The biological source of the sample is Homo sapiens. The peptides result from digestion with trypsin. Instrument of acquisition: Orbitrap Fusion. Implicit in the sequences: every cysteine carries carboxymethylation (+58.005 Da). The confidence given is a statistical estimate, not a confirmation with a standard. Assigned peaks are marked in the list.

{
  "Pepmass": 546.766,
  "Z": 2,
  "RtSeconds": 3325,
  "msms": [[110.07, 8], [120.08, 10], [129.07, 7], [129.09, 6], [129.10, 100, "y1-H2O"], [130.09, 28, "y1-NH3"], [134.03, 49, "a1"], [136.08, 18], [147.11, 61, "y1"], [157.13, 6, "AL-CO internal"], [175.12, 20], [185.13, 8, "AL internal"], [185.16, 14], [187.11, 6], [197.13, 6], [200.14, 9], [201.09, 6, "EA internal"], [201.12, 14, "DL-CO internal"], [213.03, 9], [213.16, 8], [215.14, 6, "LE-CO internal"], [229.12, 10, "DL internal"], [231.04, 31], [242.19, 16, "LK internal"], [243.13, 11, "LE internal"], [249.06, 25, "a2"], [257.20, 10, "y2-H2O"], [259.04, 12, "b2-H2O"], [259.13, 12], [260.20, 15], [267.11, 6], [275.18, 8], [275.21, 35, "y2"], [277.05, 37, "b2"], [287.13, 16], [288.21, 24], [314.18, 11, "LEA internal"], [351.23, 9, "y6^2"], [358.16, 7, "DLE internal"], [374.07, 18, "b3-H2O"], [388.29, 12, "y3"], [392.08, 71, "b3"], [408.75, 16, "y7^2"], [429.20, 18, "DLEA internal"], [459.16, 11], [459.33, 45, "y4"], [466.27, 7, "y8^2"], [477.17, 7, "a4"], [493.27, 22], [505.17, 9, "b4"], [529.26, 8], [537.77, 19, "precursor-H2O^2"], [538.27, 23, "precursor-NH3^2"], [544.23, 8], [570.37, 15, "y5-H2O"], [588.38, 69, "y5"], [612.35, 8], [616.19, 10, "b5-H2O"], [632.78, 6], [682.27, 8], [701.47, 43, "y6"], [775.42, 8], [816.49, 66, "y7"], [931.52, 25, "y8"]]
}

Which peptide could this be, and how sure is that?
CDDLEALKK [very strong]